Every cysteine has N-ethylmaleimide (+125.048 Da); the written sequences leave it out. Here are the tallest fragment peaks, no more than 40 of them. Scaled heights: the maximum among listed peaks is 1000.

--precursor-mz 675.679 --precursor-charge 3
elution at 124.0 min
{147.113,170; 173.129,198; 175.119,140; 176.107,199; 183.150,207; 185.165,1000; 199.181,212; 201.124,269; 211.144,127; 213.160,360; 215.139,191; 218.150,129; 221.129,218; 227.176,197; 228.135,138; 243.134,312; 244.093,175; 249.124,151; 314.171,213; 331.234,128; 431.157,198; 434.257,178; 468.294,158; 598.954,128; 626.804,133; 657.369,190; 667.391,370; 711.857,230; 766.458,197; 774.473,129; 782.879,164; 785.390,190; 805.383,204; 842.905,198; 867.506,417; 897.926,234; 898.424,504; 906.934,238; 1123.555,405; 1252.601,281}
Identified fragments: {"a2": 185.165, "y15-NH3^2": 898.424, "y9": 1123.555, "y6": 667.391, "b2": 213.160, "int(LE)": 243.134, "y10": 1252.601, "y2-NH3": 201.124, "y15^2": 906.934, "y15-H2O^2": 897.926, "y12^2": 711.857, "y14^2": 842.905, "y7": 766.458, "int(LE-CO)": 215.139, "y13^2": 785.390, "int(QD)": 244.093, "y1": 147.113, "y4": 468.294, "int(VQ)": 228.135, "y10^2": 626.804, "y2": 218.150, "y3": 331.234}
Suggested sequence: LVQDFGLECEVAQHLAK
Certainty: confident, 99%
Alternatives: none in contention
PTMs: only the fixed ones; Chemical formula: C90H141N23O28S; Calculated monoisotopic mass: 2024.0037 Da; Intensity explained: 63%; Backbone bonds with an ion: 12 of 16; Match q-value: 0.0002; Observed mass: 2024.015 Da

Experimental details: The sample was sourced from Drosophila melanogaster. Conditions of this sample: strain: S2R+; material: cells; silac mix: Hakai knockdown (heavy) vs lacZ control knockdown (light), forward. Peptides were generated by digestion with trypsin. The peptide ions were fragmented by HCD; the mass spectrometer was Q Exactive Plus.